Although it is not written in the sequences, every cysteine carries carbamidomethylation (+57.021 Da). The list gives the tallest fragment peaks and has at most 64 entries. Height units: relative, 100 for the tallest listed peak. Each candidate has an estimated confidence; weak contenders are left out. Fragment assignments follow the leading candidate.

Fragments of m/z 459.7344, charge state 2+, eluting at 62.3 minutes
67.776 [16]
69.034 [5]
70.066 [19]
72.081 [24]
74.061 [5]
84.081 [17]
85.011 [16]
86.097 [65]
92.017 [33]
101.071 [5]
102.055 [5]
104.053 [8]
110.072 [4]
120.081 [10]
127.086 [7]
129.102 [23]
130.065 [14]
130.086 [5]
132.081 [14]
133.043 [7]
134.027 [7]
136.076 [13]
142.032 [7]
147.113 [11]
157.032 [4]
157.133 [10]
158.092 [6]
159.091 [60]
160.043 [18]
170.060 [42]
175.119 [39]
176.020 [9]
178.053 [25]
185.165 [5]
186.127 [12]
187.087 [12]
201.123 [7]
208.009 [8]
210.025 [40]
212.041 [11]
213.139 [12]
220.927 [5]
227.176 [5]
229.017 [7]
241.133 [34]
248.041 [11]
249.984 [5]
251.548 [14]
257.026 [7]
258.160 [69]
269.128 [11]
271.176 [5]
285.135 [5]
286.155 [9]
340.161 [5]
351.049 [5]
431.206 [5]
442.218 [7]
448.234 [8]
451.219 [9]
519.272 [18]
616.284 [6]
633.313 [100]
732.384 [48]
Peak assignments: 72.081: V immonium | 86.097: L/I immonium | 133.043: C(cam) immonium | 158.092: y1-NH3 | 159.091: W immonium | 175.119: y1 | 258.160: a2 | 271.176: y2-NH3 | 286.155: b2 | 431.206: y3-NH3 | 448.234: y3 | 451.219: parent-NH3++ | 519.272: y4 | 616.284: y5-NH3 | 633.313: y5 | 732.384: y6
First choice: WVNACLR
Certainty: confident, 99%
Precursor mass error: +0.1 ppm | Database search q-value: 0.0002 | Precursor neutral mass: 917.454 Da | Residues whose order the peaks leave open: C5-L6

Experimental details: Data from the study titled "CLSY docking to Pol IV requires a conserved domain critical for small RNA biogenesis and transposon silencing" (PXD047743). The origin of the sample is Arabidopsis thaliana. Sample details: material: flowers, immunoprecipitated. The proteins underwent trypsin digestion. The mass spectrometer used for acquisition was Q Exactive.